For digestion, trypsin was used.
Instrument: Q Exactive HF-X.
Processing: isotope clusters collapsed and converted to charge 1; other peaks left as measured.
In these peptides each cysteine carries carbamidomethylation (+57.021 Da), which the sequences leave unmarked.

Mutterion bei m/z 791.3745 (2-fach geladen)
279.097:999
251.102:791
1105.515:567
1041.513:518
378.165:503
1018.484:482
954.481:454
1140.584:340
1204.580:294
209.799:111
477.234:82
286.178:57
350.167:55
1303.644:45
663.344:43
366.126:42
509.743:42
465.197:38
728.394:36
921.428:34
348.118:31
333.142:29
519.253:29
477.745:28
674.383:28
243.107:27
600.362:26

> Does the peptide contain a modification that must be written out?
Yes. Reportable: oxidation on M10.

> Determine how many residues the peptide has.
13 residues in total.

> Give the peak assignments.
y5+ = 663.344; y7+ +EE = 921.428; y8+ +P = 1018.484; y8++ = 509.743; y9+ +S = 1105.515; y10+ +V = 1204.580; y11+ +V = 1303.644; b2+ +DY = 279.097; b3+ +V = 378.165; b4+ +V = 477.234; y6-CH4SO+ = 728.394; y8-CH4SO+ = 954.481; y8-CH4SO++ = 477.745; y9-CH4SO+ = 1041.513; y10-CH4SO+ = 1140.584; a2+ = 251.102; a3+ = 350.167

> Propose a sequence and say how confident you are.
DYVVSPEELM[Oxidation]LDR
Confidence: 99%

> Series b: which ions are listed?
b2, b3 and b4.

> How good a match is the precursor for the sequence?
The theoretical m/z is 791.3769, which gives an error of -3.0 ppm.

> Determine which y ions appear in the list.
y5, y7, y8, y9, y10 and y11.

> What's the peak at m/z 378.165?
The peak at m/z 378.165 is the ion b3+, which here means the first 3 residues (DYV), charge 1+.